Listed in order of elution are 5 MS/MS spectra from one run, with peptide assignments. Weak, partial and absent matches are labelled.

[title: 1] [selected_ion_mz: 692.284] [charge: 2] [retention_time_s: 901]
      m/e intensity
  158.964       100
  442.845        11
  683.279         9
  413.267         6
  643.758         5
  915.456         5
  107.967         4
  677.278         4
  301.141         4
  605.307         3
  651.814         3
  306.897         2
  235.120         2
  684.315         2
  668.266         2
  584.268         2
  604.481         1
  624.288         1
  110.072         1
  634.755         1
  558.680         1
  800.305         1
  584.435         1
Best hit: unassigned

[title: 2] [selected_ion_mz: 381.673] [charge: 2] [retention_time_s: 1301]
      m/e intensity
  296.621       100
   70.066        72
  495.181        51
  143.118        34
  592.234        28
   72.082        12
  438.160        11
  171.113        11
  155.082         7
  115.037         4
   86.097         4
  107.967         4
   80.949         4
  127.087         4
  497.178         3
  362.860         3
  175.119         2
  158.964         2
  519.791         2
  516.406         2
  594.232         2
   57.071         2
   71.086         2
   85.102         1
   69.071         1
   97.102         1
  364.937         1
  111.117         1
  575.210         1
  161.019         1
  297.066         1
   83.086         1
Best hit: AVPGGGC[+45.9877]R (prob. 0.90)
Explained peaks: imm(P) (70.066), imm(V) (72.082), int PG-CO (127.087), a2 (143.118), int PG (155.082), b2 (171.113), y1 (175.119), y6++ (296.621), y4 (438.160), y5 (495.181), y6-NH3 (575.210), y6 (592.234)

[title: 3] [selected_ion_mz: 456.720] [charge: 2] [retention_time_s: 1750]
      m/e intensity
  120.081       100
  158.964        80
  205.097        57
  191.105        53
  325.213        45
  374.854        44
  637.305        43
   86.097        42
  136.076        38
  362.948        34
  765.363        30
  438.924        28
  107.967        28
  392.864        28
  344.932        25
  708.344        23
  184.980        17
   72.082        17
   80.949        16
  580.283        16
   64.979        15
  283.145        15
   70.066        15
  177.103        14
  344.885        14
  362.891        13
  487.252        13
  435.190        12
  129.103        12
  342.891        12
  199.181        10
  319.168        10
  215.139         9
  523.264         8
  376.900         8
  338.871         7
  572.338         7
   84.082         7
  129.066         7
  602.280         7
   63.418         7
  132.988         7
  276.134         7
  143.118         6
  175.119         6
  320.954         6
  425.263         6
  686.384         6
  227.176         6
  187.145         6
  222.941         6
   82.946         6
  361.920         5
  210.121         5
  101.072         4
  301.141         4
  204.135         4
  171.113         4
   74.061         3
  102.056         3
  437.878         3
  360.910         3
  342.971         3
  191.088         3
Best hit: KM[Oxidation]NGYQR (prob. 0.85)
Explained peaks: imm(K-NH3) (84.082), imm(Q) (101.072), imm(Y) (136.076), y1 (175.119), b2 (276.134), y4 (523.264), y5 (637.305)

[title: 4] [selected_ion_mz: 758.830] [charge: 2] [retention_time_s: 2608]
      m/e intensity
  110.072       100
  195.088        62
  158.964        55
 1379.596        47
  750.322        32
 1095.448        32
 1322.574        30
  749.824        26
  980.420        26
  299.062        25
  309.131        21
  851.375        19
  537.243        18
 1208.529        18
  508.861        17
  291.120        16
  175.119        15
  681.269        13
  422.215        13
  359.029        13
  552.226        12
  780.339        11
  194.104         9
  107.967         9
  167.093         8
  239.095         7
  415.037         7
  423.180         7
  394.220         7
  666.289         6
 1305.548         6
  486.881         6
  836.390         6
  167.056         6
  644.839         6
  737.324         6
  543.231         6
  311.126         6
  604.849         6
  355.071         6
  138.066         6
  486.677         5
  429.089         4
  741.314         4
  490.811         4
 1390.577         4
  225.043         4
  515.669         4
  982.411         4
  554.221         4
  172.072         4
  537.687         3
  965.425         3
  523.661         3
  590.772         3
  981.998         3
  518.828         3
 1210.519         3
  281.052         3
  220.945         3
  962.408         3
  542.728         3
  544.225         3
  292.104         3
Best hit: HGNLDEAVEEC[+45.9877]VR (prob. 0.90)
Explained peaks: imm(H) (110.072), a2 (167.093), int GN (172.072), y1 (175.119), b2 (195.088), b3-H2O (291.120), b3-NH3 (292.104), b3 (309.131), a4 (394.220), b4 (422.215), y3 (423.180), b5 (537.243), y4 (552.226), b6 (666.289), y5 (681.269), b7 (737.324), parent-H2O++ (749.824), parent-NH3++ (750.322), y6 (780.339), b8 (836.390), y7 (851.375), y8-H2O (962.408), b9 (965.425), y8 (980.420), y9 (1095.448), y10 (1208.529), y11-NH3 (1305.548), y11 (1322.574), y12 (1379.596)

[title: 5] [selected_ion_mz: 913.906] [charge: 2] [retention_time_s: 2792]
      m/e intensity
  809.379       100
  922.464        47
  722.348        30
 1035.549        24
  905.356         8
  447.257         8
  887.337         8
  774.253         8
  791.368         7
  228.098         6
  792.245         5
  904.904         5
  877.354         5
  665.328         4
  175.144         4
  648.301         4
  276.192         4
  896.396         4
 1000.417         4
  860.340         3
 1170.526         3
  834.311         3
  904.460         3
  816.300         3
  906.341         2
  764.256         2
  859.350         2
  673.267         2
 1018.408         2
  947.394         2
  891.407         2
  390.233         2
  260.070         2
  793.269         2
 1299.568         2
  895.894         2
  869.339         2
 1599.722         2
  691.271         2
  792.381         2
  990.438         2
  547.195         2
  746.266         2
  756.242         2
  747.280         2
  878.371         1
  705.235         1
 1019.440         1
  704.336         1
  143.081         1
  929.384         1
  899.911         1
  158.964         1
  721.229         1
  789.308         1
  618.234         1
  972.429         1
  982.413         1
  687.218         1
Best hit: no reliable match

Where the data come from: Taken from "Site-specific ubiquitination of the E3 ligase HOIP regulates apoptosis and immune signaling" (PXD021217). The biological material was derived from Homo sapiens. Sample details: strain: HEK293T; material: cells; extract: GST-linear TUBE pulldown, in-gel tryptic digest. Proteins were proteolysed with trypsin. MS/MS on Q Exactive, fragmentation by HCD.